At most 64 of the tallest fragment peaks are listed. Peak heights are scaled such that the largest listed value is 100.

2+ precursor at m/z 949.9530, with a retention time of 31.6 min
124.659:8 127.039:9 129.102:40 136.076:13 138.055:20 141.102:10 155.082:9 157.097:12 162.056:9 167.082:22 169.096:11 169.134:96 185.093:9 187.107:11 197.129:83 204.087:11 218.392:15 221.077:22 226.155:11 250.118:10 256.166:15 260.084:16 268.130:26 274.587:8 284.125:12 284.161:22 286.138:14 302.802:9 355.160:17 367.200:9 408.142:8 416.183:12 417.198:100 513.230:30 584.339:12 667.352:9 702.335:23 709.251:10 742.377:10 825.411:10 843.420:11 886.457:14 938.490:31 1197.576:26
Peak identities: y2 (221.077); int(PST-H2O) (268.130); int(PAD) (284.125); int(PVS) (284.161); int(PST) (286.138); int(PADA) (355.160); y4 (417.198); b6 (513.230); int(PGVKTT) (584.339); y7 (702.335); b8 (742.377); b9-H2O (825.411); b9 (843.420); b13 (1197.576)
Proposed peptides:
#1 SGDPGVKTTPADAPSTPVSD [90%]
Modified residues: none; Precursor mass error: +0.5 ppm; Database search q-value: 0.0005; Protein: NADH dehydrogenase [ubiquinone] iron-sulfur protein 4, mitochondrial (ALT_4337, A0AAN5YRP0); Residues the ladder does not order: S1-V6, K7-T8, P10-A13, P14-T16, P17-V18, S19-D20

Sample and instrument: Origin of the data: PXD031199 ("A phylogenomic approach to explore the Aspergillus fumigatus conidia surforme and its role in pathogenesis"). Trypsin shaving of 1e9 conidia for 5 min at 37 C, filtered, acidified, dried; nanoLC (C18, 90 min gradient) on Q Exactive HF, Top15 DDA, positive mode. Experimental condition: material: conidial surface peptides (trypsin shaving); medium: potato dextrose agar. Protease for the digest: trypsin. Note that the instrument was Q Exactive HF.